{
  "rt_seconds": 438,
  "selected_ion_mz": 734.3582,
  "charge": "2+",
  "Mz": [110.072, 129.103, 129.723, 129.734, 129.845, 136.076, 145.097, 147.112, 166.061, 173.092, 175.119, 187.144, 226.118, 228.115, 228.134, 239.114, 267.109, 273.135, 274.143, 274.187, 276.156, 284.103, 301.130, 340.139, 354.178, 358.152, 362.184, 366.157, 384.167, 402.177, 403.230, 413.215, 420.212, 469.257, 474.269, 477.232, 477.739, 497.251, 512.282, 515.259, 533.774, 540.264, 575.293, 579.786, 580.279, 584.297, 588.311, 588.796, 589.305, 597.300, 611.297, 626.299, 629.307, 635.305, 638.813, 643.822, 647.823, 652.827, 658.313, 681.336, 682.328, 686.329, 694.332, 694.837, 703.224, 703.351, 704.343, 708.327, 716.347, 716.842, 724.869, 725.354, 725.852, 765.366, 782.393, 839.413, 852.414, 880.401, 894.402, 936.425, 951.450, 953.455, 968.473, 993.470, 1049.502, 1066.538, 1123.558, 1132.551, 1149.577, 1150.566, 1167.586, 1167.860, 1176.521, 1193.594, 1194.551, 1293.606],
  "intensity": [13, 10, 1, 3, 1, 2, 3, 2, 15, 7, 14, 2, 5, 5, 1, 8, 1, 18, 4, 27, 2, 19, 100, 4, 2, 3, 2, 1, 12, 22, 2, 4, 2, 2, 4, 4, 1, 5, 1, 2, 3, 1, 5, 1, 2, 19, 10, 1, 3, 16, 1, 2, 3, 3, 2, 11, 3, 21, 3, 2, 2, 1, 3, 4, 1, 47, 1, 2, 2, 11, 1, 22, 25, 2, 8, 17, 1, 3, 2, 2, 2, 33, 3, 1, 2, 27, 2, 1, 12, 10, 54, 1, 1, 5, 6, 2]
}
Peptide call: YHTINGH[+57.0215]NAEVR (90%)
PTMs: carbamidomethylation on H7
Molecular formula: C62H94N22O20
Calculated mass: 1466.7015 Da
Precursor mass error: +0.3 ppm
Share of listed intensity explained: 69%
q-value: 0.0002
Stretches of unproven order: none
Peak identities: 110.072 = imm(H) | 136.076 = imm(Y) | 175.119 = y1 | 228.134 = IN internal | 239.114 = HT internal | 273.135 = a2 | 274.187 = y2 | 301.130 = b2 | 384.167 = b3-18 | 402.177 = b3 | 403.230 = y3 | 420.212 = y7^2+ | 474.269 = y4 | 477.232 = y8^2+ | 497.251 = b4-18 | 515.259 = b4 | 533.774 = y9^2+ | 575.293 = y10-18^2+ | 584.297 = y10^2+ | 588.311 = y5 | 611.297 = b5-18 | 629.307 = b5 | 643.822 = y11-18^2+ | 652.827 = y11^2+ | 686.329 = b6 | 725.354 = parent-18^2+ | 725.852 = parent-17^2+ | 765.366 = y6-17 | 782.393 = y6 | 839.413 = y7 | 852.414 = a7 | 880.401 = b7 | 936.425 = y8-17 | 953.455 = y8 | 1066.538 = y9 | 1149.577 = y10-18 | 1150.566 = y10-17 | 1167.586 = y10 | 1176.521 = b10-18 | 1293.606 = b11

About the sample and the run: Organism: Homo sapiens. The study asks which proteins glioblastoma cells secrete under hypoxia in a PERK-dependent way. Conditioned serum-free media from LN308 cells were collected after 72 h under hypoxia or normoxia, with or without the PERK inhibitor GSK2606414, and analysed by label-free shotgun proteomics. Recorded for this sample: strain: LN308 glioblastoma cell line; material: conditioned medium (secretome); medium: serum-free DMEM; extract: ethanol-precipitated proteins, tryptic digest. Digestion was done with trypsin. MS2 spectra: HCD, acquired on Q Exactive.